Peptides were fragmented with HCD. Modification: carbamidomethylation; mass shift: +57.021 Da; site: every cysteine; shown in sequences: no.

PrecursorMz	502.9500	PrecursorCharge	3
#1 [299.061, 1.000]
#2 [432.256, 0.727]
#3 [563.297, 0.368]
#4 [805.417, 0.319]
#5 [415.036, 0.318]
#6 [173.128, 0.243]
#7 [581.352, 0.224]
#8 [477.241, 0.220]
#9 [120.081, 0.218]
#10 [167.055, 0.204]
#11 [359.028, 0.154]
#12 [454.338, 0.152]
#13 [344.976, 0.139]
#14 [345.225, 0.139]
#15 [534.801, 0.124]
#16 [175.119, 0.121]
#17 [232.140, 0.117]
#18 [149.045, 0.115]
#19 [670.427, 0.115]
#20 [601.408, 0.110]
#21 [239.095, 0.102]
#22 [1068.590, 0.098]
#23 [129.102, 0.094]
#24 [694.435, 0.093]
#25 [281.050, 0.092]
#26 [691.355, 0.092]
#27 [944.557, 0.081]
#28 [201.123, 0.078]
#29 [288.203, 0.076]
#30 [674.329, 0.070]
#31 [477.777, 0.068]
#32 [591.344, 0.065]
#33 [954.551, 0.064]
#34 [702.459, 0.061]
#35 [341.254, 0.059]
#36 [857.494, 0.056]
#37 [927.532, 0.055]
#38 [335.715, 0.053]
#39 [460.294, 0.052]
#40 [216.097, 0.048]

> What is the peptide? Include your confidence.
1. KLVIFTNQMSIGR (probable, 90%)

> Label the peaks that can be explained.
432.256 is y4 | 563.297 is y5 | 120.081 is immonium F | 454.338 is b4 | 345.225 is y3 | 175.119 is y1 | 232.140 is y2 | 601.408 is b5 | 691.355 is y6 | 944.557 is b8 | 674.329 is y6-NH3 | 702.459 is b6 | 341.254 is b3 | 927.532 is b8-NH3

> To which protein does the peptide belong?
Bifunctional polynucleotide phosphatase/kinase (PNKP, Q96T60), residues 212 to 224.

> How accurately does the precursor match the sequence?
Error -7.1 ppm vs. calculated m/z 502.9535.

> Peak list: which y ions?
y1, y2, y3, y4, y5 and y6.

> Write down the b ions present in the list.
b3, b4, b5, b6 and b8.